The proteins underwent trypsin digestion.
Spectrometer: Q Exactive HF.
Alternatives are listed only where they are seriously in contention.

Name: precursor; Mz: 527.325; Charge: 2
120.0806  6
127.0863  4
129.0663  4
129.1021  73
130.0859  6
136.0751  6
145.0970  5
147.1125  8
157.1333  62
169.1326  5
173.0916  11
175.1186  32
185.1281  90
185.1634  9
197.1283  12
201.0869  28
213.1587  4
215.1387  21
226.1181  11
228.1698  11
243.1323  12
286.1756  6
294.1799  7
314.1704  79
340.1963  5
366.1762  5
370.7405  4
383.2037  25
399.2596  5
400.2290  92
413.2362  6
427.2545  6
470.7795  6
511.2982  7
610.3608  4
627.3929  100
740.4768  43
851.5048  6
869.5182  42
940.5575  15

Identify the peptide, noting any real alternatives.
LAEIVKPQR
Chance of being right: 99%

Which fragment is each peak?
157.13 a2; 173.09 int(AE-CO); 175.12 y1; 185.13 b2; 185.16 int(IV-CO); 201.09 int(AE); 213.16 int(IV); 215.14 int(EI-CO); 226.12 int(PQ); 228.17 int(VK); 243.13 int(EI); 286.18 a3; 314.17 b3; 370.74 y6++; 383.20 y3-NH3; 399.26 a4; 400.23 y3; 413.24 int(AEIV); 427.25 b4; 470.78 y8++; 511.30 y4-NH3; 610.36 y5-NH3; 627.39 y5; 740.48 y6; 851.50 y7-H2O; 869.52 y7; 940.56 y8

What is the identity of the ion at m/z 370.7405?
The peak at m/z 370.7405 is the ion y6++, which here means the last 6 residues (IVKPQR), charge 2+.